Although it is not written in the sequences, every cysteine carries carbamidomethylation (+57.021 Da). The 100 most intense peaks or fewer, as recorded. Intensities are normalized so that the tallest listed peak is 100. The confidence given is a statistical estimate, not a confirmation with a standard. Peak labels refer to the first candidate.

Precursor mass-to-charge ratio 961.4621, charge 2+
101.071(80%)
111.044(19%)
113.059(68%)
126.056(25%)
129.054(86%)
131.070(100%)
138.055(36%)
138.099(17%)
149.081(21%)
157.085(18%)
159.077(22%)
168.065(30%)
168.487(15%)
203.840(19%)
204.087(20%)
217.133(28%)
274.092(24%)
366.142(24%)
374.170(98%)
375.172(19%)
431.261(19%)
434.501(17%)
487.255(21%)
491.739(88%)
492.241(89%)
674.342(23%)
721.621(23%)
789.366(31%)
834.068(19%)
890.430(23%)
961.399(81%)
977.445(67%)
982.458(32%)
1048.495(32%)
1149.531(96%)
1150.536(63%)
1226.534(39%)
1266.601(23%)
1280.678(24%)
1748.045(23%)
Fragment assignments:
101.071: Q immonium
159.077: b2
374.170: internal PFE
375.172: internal PFE M+1
431.261: y4
487.255: internal PFEI
674.342: y6
789.366: y7
890.430: y8
977.445: y9
1048.495: y10
1149.531: y11
1150.536: y11 M+1
Top candidate: SAQPFEITASTN[Deamidated]NEGNLK
P(correct): 0.85
Mods: deamidation on N12; Molecular formula: C81H128N22O32; Mass error: +1.6 ppm; Intensity explained: 37%; Taxon: Homo sapiens; Precursor neutral mass: 1920.910 Da; Residues the ladder does not order: S1-A2, Q3-I7, N13-E14, G15-K18

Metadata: The biological source of the sample is Homo sapiens. HDL isolated from plasma, digested; peptides separated by strong cation exchange in salt steps (2–500 mM) followed by reversed-phase LC-MS/MS on a Q Exactive. Experimental condition: material: high density lipoprotein (HDL) particles; clinical group: healthy control; fraction: SCX salt step 2 mM; method: 2D SCX/RP LC-MS/MS, Q Exactive. Method used for fragmentation: HCD.